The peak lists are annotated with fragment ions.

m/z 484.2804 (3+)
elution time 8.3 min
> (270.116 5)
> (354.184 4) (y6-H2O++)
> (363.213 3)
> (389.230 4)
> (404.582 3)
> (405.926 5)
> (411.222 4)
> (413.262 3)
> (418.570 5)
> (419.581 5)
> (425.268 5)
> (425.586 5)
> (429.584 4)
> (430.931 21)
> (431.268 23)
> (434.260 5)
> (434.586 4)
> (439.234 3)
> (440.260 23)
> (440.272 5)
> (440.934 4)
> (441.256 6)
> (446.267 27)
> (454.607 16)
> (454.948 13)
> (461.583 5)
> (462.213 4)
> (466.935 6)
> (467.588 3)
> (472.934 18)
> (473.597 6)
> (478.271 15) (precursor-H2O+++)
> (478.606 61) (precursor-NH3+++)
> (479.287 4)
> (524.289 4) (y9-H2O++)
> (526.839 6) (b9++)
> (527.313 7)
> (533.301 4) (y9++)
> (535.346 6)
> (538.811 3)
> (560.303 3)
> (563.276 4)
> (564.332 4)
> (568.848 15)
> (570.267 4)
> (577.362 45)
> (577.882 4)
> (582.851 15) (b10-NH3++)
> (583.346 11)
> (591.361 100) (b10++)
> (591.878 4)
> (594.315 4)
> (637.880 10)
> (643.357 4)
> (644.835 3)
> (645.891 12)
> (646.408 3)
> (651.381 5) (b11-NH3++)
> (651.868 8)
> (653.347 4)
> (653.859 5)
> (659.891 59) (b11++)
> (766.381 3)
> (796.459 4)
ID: KTRIQVRLGEHN
Confidence: 90%
Mods: none
Elemental formula: C61H107N23O18
Calculated mass: 1449.8164 Da
Bonds covered: 4 of 11
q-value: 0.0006
Neutral mass: 1449.819 Da
Order not fixed by the main ion series: K1-R3, I4-G9

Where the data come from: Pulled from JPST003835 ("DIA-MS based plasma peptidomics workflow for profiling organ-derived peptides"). The sample was obtained from Mus musculus. Data were acquired on peptides that had not been treated with a protease. The data come from timsTOF HT.